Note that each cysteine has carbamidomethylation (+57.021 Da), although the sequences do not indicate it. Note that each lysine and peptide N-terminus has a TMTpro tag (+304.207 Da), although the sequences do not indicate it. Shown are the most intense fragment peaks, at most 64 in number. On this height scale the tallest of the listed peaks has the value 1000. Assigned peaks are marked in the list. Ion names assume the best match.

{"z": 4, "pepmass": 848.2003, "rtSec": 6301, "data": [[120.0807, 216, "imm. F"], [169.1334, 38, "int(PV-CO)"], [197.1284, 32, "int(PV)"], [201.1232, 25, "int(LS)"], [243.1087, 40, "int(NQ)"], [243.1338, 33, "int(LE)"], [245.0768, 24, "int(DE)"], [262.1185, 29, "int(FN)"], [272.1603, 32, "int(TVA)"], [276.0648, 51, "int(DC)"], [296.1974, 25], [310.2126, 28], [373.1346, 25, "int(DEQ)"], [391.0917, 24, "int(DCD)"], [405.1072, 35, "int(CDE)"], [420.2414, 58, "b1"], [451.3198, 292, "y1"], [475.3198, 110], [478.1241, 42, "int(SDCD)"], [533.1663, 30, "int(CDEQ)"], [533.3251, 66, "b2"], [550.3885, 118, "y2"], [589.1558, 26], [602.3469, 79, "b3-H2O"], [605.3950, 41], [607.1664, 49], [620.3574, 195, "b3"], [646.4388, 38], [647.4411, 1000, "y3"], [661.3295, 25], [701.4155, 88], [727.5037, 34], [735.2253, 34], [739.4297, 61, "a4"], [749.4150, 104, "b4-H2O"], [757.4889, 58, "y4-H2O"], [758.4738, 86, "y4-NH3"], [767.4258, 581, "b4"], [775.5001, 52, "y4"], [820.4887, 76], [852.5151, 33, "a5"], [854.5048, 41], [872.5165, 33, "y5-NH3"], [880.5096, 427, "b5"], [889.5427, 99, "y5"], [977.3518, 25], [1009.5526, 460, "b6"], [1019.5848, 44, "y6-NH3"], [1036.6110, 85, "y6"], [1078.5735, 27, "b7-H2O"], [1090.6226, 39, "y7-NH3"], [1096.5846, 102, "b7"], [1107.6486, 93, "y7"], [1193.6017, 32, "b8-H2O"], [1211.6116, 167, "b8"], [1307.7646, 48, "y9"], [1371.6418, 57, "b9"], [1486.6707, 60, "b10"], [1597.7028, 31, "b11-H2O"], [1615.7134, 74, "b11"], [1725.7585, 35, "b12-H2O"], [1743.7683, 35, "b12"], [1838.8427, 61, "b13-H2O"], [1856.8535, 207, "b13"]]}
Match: DLSFLESDCDEQLLITVAFNQPVK - 0.99
Modifications: only the fixed ones
Calculated monoisotopic mass: 3388.7722 Da
Bond coverage: 21 of 23
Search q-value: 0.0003
Source protein: Thioredoxin-like protein 1 (Txnl1, Q920J4)
Protein's organism: Rattus norvegicus
Order not shown by the fragments: T16-V17

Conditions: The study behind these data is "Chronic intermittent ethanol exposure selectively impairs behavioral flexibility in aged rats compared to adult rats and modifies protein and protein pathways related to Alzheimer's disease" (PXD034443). The sample analysed here came from Rattus norvegicus. The sample: material: hippocampus; time: aged (70 weeks old at start); tmt mix: ethanol gavage and water gavage rats; fraction: 2. Peptides were generated by digestion with trypsin. What were the spectra measured on? Q Exactive HF.